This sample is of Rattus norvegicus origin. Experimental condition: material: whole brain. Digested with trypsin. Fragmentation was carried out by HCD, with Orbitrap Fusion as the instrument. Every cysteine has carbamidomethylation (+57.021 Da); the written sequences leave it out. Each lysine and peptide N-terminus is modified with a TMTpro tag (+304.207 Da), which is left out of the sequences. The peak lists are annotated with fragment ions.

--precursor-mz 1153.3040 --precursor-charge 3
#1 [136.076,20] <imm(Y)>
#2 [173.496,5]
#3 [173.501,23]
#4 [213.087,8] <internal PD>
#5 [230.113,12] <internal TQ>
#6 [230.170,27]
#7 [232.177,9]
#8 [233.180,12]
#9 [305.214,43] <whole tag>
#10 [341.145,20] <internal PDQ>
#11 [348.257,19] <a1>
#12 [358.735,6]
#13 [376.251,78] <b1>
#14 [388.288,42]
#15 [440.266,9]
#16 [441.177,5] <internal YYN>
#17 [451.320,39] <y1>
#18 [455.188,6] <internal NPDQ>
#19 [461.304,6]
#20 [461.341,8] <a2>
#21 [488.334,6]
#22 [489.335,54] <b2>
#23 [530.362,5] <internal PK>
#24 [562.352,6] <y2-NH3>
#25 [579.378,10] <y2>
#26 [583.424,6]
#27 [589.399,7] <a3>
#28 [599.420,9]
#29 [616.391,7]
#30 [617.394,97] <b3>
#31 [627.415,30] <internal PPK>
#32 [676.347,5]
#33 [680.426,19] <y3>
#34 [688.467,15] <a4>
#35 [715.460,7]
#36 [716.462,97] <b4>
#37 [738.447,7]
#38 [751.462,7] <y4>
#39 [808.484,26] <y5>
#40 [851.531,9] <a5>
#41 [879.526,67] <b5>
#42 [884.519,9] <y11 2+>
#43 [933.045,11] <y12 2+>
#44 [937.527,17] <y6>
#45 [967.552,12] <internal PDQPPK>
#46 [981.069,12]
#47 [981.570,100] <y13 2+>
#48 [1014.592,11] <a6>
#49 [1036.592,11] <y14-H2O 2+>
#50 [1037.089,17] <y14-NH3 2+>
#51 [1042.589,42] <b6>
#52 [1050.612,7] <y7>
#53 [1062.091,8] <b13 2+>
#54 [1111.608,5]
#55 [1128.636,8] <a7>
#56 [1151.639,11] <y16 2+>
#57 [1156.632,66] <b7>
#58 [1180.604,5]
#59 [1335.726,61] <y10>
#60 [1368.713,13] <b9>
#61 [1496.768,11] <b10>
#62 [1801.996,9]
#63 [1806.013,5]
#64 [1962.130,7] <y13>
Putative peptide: AIQVYYNPDQPPKPGMIEGATQK 0.99
Mods: only the fixed ones
Molecular formula: C138[13C]21H252N32[15N]6O44S
Precursor mass error: +0.1 ppm
Backbone bonds with an ion: 19 of 22
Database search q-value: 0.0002
Precursor neutral mass: 3456.890 Da